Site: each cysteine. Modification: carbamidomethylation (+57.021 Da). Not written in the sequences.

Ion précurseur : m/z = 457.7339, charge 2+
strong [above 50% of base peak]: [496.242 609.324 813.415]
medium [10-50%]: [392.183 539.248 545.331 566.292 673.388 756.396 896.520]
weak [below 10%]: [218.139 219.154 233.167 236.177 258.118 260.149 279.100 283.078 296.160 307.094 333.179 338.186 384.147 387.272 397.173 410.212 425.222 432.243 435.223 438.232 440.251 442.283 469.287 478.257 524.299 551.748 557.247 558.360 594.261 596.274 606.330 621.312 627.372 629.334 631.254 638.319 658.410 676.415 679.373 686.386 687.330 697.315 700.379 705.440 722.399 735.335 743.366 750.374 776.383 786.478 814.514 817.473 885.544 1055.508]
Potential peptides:
- TGFIYDAK: 0.99
Mods: none
Calculated mass: 913.4545 Da
Mass error: -1.4 ppm
Backbone bonds with an ion: 6 of 7
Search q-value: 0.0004
Protein's organism: Flavobacterium johnsoniae
Neutral mass: 913.453 Da
Order not shown by the fragments: A7-K8
What each peak is: YD internal at 279.100, y_5-H2O^2+ at 296.160, y_3 at 333.179, IYD internal at 392.183, y_4 at 496.242, FIYD internal at 539.248, y_5 at 609.324, b_6 at 697.315, y_6 at 756.396, y_7 at 813.415

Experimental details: The sample was sourced from Flavobacterium johnsoniae. Proteins were cut into peptides with trypsin. Spectra were acquired on timsTOF Pro.